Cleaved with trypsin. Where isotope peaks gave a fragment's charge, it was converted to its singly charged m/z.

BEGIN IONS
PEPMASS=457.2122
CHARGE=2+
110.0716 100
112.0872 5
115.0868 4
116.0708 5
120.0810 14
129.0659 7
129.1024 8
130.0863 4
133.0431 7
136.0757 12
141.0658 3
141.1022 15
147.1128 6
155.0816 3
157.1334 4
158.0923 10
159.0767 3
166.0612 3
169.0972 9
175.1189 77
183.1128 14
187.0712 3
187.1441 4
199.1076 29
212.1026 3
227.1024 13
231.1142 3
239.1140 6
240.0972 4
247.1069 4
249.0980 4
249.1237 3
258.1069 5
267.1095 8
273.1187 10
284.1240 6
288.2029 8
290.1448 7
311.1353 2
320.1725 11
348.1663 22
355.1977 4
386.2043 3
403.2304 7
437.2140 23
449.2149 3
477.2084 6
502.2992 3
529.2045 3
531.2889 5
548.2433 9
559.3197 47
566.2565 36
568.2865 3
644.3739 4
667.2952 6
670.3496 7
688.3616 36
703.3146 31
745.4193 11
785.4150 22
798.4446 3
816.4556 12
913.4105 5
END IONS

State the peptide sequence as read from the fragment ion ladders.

With a charge of 2+, the precursor at m/z 457.2122 amounts to 912.410 Da as a neutral molecule.

y series, C-terminal end first, starting from the mass of water plus a proton (19.018):
y1 175.1189: +156.1011 = R
y2 290.1448: +115.0259 = D
y3 437.2140: +147.0692 = F
y4 566.2565: +129.0425 = E
y5 703.3146: +137.0581 = H
Going from the last y ion to the whole peptide (MH+): 210.10 = an unassigned stretch

With a proton (1.007) as the starting point, the b ladder from the N-terminus reads:
b(n) 348.1663: +347.1590 = an unassigned stretch
b(n) 477.2084: +129.0421 = E
Between the last b ion and the whole peptide (MH+ - H2O): 418.20 = an unassigned stretch

That gives {210.10}HEFDR; these steps do not settle the rest.

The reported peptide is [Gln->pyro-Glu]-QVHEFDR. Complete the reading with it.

[Gln->pyro-Glu]-QV accounts for the 210.10 gap (calc. 210.100).
Calculated mass 912.409 Da; observed 912.410 Da.

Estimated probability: 99%
Fragment annotation: H immonium (110.0716); R-17 immonium (112.0872); F immonium (120.0810); y1-17 (158.0923); y1 (175.1189); a2 (183.1128); int(HE-28) (239.1140); int(HE-18) (249.0980); int(HE) (267.1095); y2-17 (273.1187); y2 (290.1448); a3 (320.1725); b3 (348.1663); y3 (437.2140); a4 (449.2149); b4 (477.2084); int(HEFD) (529.2045); y4-18 (548.2433); y4 (566.2565); y5 (703.3146); precursor (913.4105)